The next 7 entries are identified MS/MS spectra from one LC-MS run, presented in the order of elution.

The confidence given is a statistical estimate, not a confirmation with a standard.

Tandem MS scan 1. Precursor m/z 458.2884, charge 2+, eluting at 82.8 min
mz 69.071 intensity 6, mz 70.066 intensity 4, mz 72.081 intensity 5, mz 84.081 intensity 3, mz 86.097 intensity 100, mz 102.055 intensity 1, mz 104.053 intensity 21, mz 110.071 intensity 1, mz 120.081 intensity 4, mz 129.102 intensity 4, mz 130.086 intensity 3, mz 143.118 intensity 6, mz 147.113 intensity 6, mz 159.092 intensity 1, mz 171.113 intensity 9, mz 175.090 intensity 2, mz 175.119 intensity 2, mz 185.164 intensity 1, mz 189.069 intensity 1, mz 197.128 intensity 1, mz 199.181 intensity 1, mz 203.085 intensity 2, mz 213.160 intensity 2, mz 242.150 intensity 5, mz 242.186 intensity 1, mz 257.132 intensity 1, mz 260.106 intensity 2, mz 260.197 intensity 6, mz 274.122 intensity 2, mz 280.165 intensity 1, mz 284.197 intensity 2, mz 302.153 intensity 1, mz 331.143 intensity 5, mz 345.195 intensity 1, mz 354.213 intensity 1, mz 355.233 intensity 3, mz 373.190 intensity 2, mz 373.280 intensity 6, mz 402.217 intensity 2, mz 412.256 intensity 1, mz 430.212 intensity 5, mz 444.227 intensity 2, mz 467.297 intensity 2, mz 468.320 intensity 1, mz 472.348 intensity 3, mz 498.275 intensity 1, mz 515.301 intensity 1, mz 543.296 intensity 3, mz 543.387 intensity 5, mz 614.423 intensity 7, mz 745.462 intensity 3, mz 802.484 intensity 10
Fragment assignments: [(147.113, "y1"), (260.197, "y2"), (373.280, "y3"), (472.348, "y4"), (543.387, "y5"), (614.423, "y6"), (745.462, "y7"), (802.484, "y8"), (171.113, "b2"), (302.153, "b3"), (373.190, "b4"), (444.227, "b5"), (543.296, "b6"), (129.102, "y1-H2O"), (130.086, "y1-NH3"), (242.186, "y2-H2O"), (143.118, "a2"), (345.195, "a4"), (515.301, "a6"), (175.090, "internal MA-CO"), (185.164, "internal VL-CO"), (189.069, "internal GM"), (203.085, "internal MA"), (213.160, "internal VL"), (242.150, "internal AAV"), (260.106, "internal GMA"), (274.122, "internal MAA"), (284.197, "internal AVL"), (331.143, "internal GMAA"), (355.233, "internal AAVL"), (72.081, "imm(V)"), (84.081, "imm(K-NH3)"), (86.097, "imm(L/I)"), (104.053, "imm(M)")]
What it could be:
1. IGMAAVLLK	99%

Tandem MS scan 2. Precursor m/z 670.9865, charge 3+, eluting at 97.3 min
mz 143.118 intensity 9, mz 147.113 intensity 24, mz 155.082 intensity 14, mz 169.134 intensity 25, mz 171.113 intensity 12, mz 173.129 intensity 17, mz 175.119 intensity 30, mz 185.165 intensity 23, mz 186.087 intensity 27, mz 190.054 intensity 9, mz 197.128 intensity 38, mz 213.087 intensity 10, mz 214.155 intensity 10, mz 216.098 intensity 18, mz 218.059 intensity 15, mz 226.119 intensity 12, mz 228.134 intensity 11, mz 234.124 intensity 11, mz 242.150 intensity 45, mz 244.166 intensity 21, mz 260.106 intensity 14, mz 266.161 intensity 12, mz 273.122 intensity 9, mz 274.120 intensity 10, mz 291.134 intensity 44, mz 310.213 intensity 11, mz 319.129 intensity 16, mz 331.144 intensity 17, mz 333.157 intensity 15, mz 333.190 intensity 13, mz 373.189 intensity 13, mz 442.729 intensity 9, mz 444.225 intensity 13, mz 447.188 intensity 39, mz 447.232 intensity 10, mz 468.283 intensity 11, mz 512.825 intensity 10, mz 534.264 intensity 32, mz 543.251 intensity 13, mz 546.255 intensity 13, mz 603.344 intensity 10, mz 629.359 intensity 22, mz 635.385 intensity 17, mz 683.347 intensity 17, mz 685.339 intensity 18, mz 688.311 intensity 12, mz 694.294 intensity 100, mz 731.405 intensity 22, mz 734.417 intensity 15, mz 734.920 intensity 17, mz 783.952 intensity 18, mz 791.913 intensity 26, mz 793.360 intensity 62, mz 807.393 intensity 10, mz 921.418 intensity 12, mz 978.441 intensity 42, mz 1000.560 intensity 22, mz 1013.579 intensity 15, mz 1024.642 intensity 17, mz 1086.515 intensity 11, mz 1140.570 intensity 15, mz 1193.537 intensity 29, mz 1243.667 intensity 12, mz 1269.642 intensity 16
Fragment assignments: [(175.119, "y1"), (333.190, "y3"), (447.232, "y4"), (534.264, "y5"), (694.294, "y6"), (793.360, "y7"), (921.418, "y8"), (978.441, "y9"), (1193.537, "y11"), (242.150, "b3"), (373.189, "b4"), (444.225, "b5"), (688.311, "b7-NH3"), (214.155, "a3"), (273.122, "internal SQG"), (333.157, "internal ANF")]
What it could be:
1. GALMANFLSQGQVC[Carbamidomethyl]SNGTR	99%

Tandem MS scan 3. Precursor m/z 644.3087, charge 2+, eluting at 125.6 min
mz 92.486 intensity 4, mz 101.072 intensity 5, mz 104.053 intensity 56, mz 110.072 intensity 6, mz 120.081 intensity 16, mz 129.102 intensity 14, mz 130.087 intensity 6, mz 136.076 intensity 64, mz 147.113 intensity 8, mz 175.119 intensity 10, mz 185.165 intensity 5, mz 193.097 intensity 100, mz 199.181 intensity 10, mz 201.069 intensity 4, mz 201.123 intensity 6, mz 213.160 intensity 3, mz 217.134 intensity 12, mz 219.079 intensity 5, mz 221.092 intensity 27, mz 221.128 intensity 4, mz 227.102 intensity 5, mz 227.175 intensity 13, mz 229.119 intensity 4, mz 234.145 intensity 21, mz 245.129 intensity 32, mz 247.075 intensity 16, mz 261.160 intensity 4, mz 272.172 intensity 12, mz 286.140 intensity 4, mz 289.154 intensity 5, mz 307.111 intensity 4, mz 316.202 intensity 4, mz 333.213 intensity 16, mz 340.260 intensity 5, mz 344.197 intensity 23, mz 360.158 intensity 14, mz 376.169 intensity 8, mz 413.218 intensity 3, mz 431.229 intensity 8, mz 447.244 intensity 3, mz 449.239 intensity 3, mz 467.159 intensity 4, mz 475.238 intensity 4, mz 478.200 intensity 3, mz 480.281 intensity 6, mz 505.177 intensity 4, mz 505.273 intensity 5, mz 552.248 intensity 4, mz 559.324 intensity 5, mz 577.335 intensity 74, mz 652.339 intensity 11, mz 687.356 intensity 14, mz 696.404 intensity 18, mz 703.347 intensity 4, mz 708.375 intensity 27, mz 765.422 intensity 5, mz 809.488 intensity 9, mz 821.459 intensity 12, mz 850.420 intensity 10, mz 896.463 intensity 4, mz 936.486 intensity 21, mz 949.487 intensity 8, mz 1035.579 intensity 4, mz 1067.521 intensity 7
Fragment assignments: [(147.113, "y1"), (234.145, "y2"), (333.213, "y3"), (480.281, "y4"), (577.335, "y5"), (708.375, "y6"), (821.459, "y7"), (936.486, "y8"), (1067.521, "y9"), (221.092, "b2"), (467.159, "b4"), (129.102, "y1-H2O"), (130.087, "y1-NH3"), (559.324, "y5-H2O"), (193.097, "a2"), (201.123, "internal DL-CO"), (217.134, "internal PF-CO"), (219.079, "internal MD-CO"), (229.119, "internal DL"), (245.129, "internal PF"), (247.075, "internal MD"), (344.197, "internal PFV"), (360.158, "internal MDL"), (376.169, "internal MPF"), (431.229, "internal PFVS"), (475.238, "internal MPFV"), (104.053, "imm(M)"), (120.081, "imm(F)"), (136.076, "imm(Y)")]
What it could be:
1. GYMDLMPFVSK	99%

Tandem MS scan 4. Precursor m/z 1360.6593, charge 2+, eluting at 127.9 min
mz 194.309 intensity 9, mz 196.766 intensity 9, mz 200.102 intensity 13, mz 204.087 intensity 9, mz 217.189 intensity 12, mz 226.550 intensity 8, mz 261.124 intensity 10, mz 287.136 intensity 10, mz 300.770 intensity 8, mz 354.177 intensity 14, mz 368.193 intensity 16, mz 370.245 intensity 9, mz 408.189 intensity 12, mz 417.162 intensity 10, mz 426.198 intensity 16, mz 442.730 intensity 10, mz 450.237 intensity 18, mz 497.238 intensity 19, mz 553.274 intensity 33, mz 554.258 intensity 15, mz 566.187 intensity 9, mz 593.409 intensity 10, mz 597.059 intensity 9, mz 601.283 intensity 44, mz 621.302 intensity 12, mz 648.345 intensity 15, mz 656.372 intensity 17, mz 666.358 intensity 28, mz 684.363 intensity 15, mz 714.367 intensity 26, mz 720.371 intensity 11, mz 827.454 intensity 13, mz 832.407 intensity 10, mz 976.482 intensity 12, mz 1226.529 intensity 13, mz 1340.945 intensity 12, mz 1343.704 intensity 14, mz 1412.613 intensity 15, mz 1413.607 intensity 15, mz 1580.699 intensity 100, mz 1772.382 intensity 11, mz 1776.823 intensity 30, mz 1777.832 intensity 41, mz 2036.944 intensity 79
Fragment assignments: [(621.302, "y6"), (720.371, "y7"), (1226.529, "y11"), (1412.613, "y12"), (1580.699, "y14"), (1776.823, "y16"), (2036.944, "y18"), (200.102, "b2"), (287.136, "b3"), (684.363, "b8"), (368.193, "b4-H2O"), (426.198, "b5-NH3"), (497.238, "b6-NH3"), (553.274, "b7-H2O"), (554.258, "b7-NH3"), (666.358, "b8-H2O"), (656.372, "a8"), (261.124, "internal PY"), (1413.607, "y12 isotope"), (1777.832, "y16 isotope")]
What it could be:
1. QASVGAGIPYPVPAWSC[Carbamidomethyl]QMVC[Carbamidomethyl]GSGLK	90%

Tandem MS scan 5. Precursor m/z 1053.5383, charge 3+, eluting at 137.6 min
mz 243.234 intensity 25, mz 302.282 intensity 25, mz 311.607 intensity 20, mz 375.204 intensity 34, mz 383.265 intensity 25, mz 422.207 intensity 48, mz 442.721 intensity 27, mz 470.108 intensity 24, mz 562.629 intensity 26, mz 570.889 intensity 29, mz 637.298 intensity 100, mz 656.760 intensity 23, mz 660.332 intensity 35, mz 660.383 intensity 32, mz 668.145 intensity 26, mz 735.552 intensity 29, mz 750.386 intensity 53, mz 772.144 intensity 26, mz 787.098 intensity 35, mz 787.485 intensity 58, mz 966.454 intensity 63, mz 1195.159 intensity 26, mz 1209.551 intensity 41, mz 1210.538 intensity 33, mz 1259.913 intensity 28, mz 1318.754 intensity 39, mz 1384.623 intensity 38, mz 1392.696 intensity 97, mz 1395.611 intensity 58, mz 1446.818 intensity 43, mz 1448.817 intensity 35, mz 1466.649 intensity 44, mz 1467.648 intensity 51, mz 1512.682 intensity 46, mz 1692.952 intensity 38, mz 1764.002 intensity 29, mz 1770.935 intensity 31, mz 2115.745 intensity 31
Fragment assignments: [(422.207, "y4"), (637.298, "y6"), (750.386, "y7"), (966.454, "y9"), (1209.551, "y11"), (1395.611, "y13"), (1466.649, "y14"), (787.485, "b7"), (1318.754, "b12"), (1446.818, "b13"), (1692.952, "b15"), (1764.002, "b16"), (375.204, "internal QFV"), (1467.648, "y14 isotope")]
What it could be:
1. GFSLLLRPTVYAQFVAGENESEISQSMGK	90%

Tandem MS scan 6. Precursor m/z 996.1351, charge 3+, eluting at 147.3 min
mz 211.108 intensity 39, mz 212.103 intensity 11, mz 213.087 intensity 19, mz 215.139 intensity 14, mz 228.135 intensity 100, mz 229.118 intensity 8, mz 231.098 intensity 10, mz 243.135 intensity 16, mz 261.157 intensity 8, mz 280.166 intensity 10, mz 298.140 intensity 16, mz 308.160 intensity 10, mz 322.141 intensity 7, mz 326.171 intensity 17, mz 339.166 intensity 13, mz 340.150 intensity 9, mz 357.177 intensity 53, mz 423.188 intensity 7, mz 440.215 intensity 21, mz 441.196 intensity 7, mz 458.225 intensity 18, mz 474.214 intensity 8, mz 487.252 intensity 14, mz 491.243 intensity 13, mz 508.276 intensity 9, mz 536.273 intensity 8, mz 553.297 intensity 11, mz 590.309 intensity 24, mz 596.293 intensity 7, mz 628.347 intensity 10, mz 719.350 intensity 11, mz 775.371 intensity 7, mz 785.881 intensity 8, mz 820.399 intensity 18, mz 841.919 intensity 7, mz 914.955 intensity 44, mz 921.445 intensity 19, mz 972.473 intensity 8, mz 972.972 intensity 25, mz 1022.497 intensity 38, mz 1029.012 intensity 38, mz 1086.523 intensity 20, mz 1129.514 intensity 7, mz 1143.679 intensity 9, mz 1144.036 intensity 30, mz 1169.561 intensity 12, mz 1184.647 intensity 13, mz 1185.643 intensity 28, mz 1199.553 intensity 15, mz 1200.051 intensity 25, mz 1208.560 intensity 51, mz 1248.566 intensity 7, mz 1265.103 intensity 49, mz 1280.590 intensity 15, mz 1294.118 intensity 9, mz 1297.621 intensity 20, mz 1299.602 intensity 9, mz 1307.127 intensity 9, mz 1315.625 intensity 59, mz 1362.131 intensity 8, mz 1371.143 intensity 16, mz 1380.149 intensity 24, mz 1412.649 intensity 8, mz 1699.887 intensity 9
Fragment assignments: [(491.243, "y4"), (590.309, "y5"), (719.350, "y6"), (820.399, "y7"), (921.445, "y8"), (1022.497, "y9"), (1169.561, "y10"), (1297.621, "y11"), (1412.649, "y12"), (914.955, "y15 2+"), (972.473, "y16 2+"), (1029.012, "y17 2+"), (1086.523, "y18 2+"), (1144.036, "y19 2+"), (1208.560, "y20 2+"), (1265.103, "y21 2+"), (1315.625, "y22 2+"), (1380.149, "y23 2+"), (228.135, "b2"), (357.177, "b3"), (458.225, "b4"), (1371.143, "b23 2+"), (474.214, "y4-NH3"), (1280.590, "y11-NH3"), (1199.553, "y20-H2O 2+"), (1200.051, "y20-NH3 2+"), (211.108, "b2-NH3"), (339.166, "b3-H2O"), (340.150, "b3-NH3"), (440.215, "b4-H2O"), (441.196, "b4-NH3"), (553.297, "b5-H2O"), (1362.131, "b23-H2O 2+"), (213.087, "internal ET-H2O"), (215.139, "internal TL"), (229.118, "internal DL"), (231.098, "internal ET"), (243.135, "internal LE")]
What it could be:
1. NLETLEDDLDFLRDQFTTTEVNMAR	90%

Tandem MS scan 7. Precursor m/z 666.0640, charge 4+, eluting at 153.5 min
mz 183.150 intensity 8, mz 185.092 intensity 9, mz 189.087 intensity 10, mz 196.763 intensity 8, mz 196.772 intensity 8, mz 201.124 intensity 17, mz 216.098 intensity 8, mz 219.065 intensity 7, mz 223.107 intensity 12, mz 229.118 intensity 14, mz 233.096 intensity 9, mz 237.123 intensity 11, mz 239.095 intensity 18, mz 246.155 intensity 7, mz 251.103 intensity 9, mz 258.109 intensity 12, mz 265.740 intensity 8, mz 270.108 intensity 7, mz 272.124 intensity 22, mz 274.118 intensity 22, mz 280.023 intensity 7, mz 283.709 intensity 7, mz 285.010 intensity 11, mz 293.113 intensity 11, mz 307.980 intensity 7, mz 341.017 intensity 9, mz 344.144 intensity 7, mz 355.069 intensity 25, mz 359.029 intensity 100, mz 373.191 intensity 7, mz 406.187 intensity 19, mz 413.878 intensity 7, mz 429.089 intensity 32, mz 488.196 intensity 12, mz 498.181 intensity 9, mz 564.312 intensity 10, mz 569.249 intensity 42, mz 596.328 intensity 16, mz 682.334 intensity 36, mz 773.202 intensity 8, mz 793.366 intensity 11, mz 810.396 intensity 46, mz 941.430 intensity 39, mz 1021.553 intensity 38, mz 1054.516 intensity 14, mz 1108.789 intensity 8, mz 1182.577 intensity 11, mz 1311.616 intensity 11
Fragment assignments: [(246.155, "y2"), (406.187, "y3"), (569.249, "y4"), (682.334, "y5"), (810.396, "y6"), (941.430, "y7"), (1054.516, "y8"), (1182.577, "y9"), (1311.616, "y10"), (272.124, "b3"), (793.366, "y6-NH3"), (344.144, "internal DLD"), (373.191, "internal QLM")]
What it could be:
1. GVDLDQLLDMSYEQLMQLYC[Carbamidomethyl]AR	90%

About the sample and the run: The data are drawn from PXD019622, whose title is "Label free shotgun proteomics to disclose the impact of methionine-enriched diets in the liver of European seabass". Sampled organism(s): Dicentrarchus labrax. The sample: material: liver; time: 85 days of feeding. The sample was digested using trypsin. Spectrometer: Q Exactive.